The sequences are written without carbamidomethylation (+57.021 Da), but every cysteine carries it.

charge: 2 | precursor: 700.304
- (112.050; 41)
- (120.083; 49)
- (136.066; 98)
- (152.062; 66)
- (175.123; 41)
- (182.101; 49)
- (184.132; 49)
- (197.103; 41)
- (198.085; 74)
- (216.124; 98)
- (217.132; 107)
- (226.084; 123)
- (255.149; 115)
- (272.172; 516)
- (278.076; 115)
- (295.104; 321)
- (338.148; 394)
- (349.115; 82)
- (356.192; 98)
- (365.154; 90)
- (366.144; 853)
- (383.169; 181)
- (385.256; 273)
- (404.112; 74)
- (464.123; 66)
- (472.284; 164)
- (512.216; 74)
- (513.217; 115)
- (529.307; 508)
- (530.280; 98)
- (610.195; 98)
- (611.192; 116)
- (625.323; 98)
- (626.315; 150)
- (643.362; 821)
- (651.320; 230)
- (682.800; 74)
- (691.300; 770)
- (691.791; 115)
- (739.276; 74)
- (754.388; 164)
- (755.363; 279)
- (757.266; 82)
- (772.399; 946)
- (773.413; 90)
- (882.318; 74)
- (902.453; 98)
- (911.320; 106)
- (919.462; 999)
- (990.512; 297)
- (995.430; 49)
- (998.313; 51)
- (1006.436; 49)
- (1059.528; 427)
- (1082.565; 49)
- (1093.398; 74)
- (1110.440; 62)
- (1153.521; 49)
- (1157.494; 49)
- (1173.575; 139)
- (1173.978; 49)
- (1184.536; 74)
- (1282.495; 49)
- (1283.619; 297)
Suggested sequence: QNS[Phospho]AFENGSLPR, probability 0.99
Mods: phosphorylation on S3; Calculated mass: 1398.5929 Da; Matched intensity: 65%; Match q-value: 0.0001; Stretches of unproven order: Q1-N2, P11-R12
Peak identities:
120.083,Imm-F
226.084,b2-NH3
255.149,y2-NH3
272.172,y2
383.169,b4-H3PO4
385.256,y3
464.123,b4-NH3
472.284,y4
529.307,y5
610.195,b5-H2O
611.192,b5-NH3
626.315,y6-NH3
643.362,y6
651.320,parent-H3PO4++
691.300,parent-H2O++
691.791,parent-NH3++
754.388,y7-H2O
755.363,y7-NH3
757.266,b6
772.399,y7
902.453,y8-NH3
919.462,y8
990.512,y9
998.313,b9-NH3
1059.528,y10-H3PO4
1110.440,b10-H2O
1157.494,y10
1173.575,y11-H3PO4

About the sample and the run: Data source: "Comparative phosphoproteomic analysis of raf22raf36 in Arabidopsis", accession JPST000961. Sample organism: Arabidopsis thaliana. For digestion, trypsin was used. MS used: TripleTOF 5600.